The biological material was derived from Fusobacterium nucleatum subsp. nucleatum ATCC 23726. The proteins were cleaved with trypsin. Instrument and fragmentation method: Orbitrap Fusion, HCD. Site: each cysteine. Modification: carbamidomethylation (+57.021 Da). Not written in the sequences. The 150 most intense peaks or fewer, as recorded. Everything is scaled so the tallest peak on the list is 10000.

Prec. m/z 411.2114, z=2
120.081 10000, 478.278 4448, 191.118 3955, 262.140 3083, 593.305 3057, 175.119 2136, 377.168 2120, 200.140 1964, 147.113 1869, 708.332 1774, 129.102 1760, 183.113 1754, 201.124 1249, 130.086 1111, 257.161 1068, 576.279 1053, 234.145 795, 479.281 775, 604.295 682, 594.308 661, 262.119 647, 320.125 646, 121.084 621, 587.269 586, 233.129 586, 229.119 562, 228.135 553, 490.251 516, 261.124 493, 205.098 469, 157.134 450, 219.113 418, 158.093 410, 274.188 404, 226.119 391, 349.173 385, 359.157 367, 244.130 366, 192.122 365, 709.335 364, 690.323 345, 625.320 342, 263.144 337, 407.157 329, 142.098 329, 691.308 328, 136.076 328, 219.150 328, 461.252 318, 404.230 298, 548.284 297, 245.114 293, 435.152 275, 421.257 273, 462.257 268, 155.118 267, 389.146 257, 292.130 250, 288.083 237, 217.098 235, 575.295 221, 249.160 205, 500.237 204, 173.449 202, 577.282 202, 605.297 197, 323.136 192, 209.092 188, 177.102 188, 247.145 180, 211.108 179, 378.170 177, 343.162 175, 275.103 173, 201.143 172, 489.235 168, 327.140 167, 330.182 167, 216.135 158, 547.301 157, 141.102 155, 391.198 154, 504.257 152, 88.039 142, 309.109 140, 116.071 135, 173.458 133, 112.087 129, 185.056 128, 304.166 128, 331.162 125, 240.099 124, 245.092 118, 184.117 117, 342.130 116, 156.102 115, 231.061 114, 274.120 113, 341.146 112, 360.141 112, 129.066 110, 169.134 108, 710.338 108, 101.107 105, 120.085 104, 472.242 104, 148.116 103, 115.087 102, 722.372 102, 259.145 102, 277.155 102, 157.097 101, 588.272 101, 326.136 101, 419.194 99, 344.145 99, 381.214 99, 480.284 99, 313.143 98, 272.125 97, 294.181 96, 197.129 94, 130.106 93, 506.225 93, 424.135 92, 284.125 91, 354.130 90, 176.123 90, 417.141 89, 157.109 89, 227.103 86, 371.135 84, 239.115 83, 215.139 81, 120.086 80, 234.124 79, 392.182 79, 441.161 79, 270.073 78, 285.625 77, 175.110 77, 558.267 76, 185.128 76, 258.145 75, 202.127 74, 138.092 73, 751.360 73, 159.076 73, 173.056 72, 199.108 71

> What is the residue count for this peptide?
The peptide has 7 residues.

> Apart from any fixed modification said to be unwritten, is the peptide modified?
Yes. What should be reported: deamidation on N3.

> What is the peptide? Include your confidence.
LDN(deam)GFVR (confidence 99%)

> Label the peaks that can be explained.
88.039 (imm(D)), 112.087 (imm(R-NH3)), 120.081 (imm(F)), 121.084 (imm(F) isotope), 157.109 (y1-H2O), 158.093 (y1-NH3), 173.056 (int(N(deam)G)), 175.119 (y1), 176.123 (y1 isotope), 177.102 (int(GF-CO)), 201.124 (a2), 202.127 (a2 isotope), 205.098 (int(GF)), 211.108 (b2-H2O), 219.150 (int(FV-CO)), 229.119 (b2), 231.061 (int(DN(deam))), 247.145 (int(FV)), 257.161 (y2-NH3), 274.188 (y2), 288.083 (int(DN(deam)G)), 304.166 (int(GFV)), 320.125 (int(N(deam)GF)), 326.136 (b3-H2O), 344.145 (b3), 404.230 (y3-NH3), 419.194 (int(N(deam)GFV)), 421.257 (y3), 435.152 (int(DN(deam)GF)), 461.252 (y4-NH3), 478.278 (y4), 479.281 (y4 isotope), 480.284 (y4 2nd isotope), 576.279 (y5-NH3), 577.282 (y5-NH3 isotope), 593.305 (y5), 594.308 (y5 isotope), 690.323 (y6-H2O), 691.308 (y6-NH3), 708.332 (y6), 709.335 (y6 isotope), 710.338 (y6 2nd isotope)

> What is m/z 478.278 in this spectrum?
The peak at m/z 478.278 is y4: the last 4 residues (GFVR), charge 1+.

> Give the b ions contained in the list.
b2 and b3.